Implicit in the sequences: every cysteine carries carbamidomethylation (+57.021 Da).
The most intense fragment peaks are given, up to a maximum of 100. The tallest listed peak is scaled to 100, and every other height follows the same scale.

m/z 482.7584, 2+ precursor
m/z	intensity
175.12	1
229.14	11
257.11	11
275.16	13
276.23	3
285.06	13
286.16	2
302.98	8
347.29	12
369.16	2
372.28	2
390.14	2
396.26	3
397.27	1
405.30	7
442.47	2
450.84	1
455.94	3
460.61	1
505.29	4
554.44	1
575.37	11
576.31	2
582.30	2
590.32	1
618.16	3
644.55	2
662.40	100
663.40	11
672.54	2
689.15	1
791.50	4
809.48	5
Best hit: [Acetyl]-LFSDIATR - fair
Fragment assignments: y1+ = 175.12 | a2+ = 275.16 | y2+ = 276.23 | b2-H2O+ = 285.06 | y3+ = 347.29 | b3-H2O+ = 372.28 | b3+ = 390.14 | y7-H2O++ = 396.26 | y7++ = 405.30 | b4+ = 505.29 | y5+ = 575.37 | y5+ iso1 = 576.31 | y6+ = 662.40 | y6+ iso1 = 663.40 | y7-H2O+ = 791.50 | y7+ = 809.48

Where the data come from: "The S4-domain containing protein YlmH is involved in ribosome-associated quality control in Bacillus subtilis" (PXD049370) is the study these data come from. Biological source: Bacillus subtilis subsp. subtilis str. 168. Sample details: strain: 168; material: cells; medium: LB; extract: anti-FLAG affinity pull-down, in-gel tryptic digest. enzyme=trypsin. Acquisition was done on Q Exactive Plus. The fragment scans are low resolution (about ±0.5 m/z).